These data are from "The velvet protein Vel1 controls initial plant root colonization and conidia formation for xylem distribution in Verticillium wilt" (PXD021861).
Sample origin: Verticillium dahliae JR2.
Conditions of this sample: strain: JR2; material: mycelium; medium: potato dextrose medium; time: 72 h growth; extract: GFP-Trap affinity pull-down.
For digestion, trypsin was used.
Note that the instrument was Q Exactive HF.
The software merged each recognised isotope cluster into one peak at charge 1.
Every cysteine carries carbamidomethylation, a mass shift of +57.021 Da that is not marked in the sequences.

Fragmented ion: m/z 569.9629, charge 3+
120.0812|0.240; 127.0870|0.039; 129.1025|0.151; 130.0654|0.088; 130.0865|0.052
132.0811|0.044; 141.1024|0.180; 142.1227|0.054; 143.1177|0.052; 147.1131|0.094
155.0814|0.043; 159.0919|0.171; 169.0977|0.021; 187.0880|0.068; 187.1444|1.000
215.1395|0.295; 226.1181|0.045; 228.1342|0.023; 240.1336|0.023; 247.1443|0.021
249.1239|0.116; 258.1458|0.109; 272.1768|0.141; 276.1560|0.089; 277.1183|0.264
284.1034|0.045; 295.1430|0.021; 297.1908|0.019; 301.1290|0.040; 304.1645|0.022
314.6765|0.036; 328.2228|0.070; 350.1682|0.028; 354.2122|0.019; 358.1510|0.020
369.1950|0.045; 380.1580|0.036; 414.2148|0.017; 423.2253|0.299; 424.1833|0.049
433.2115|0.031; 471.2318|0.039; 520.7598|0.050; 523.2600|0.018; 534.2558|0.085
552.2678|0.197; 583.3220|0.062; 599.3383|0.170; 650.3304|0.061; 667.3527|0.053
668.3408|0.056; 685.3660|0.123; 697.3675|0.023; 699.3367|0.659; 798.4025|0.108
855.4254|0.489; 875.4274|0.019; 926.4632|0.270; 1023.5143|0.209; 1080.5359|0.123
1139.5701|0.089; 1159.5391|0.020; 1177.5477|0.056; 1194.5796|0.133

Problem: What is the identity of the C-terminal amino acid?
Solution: K, that is, lysine.

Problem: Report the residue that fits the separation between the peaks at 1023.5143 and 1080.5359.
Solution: The step is 57.0216; glycine (G) has residue mass 57.0215 and matches it.

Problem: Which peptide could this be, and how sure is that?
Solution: TILWNGPAGVFEFEK, probability 0.99

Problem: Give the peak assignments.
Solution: {"immonium F": 120.08, "GP-CO internal": 127.09, "y1-H2O": 129.10, "y1-NH3": 130.09, "PA-CO internal": 141.10, "y1": 147.11, "GP internal": 155.08, "immonium W": 159.09, "PA internal": 169.10, "a2": 187.14, "b2": 215.14, "GPA internal": 226.12, "AGV internal": 228.13, "VF internal": 247.14, "FE-CO internal": 249.12, "y2-H2O": 258.15, "y2": 276.16, "FE internal": 277.12, "WN internal": 301.13, "GVF internal": 304.16, "b3": 328.22, "y5²⁺": 350.17, "WNG internal": 358.15, "LWN internal": 414.21, "y3": 423.23, "GVFE internal": 433.21, "LWNG internal": 471.23, "y4-H2O": 534.26, "y4": 552.27, "b6-H2O": 667.35, "b6-NH3": 668.34, "b6": 685.37, "y5": 699.34, "y6": 798.40, "y7": 855.43, "y8": 926.46, "y9": 1023.51, "y10": 1080.54, "y11-NH3": 1177.55, "y11": 1194.58}

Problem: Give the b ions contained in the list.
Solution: b2, b3 and b6.